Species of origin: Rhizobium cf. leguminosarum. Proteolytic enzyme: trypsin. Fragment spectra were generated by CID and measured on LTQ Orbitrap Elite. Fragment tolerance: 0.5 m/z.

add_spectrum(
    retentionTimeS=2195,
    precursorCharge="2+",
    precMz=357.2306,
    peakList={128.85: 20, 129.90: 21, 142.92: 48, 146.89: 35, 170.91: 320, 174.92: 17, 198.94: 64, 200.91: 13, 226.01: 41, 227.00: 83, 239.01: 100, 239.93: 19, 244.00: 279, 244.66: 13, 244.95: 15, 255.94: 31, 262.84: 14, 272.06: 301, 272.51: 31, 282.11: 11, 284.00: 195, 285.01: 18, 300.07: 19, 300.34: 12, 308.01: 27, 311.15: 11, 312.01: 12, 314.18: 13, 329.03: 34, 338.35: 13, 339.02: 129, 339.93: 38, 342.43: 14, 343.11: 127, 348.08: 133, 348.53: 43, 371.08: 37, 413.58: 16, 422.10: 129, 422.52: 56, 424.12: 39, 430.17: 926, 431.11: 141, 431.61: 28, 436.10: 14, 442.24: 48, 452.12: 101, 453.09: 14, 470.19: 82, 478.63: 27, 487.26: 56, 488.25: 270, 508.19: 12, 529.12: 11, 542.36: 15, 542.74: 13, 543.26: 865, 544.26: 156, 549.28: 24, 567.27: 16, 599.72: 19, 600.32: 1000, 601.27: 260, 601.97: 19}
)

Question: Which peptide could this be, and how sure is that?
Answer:
#1 LGISVPK | 0.98

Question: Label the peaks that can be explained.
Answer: 129.90 = y1-NH3, 142.92 = a2, 146.89 = y1, 170.91 = b2, 226.01 = y2-H2O, 227.00 = y2-NH3, 244.00 = y2, 272.06 = y5²⁺, 284.00 = b3, 343.11 = y3, 348.08 = parent-H2O²⁺, 371.08 = b4, 430.17 = y4, 431.11 = y4+i, 442.24 = a5, 452.12 = b5-H2O, 453.09 = b5-H2O+i, 470.19 = b5, 543.26 = y5, 544.26 = y5+i, 549.28 = b6-H2O, 600.32 = y6, 601.27 = y6+i

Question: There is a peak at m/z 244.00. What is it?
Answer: The peak at m/z 244.00 is assigned to y2, which represents the last 2 residues (PK), charge 1+.

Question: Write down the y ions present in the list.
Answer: y1, y2, y3, y4, y5 and y6.

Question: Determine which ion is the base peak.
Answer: The peak at m/z 600.32 is y6: the last 6 residues (GISVPK), charge 1+.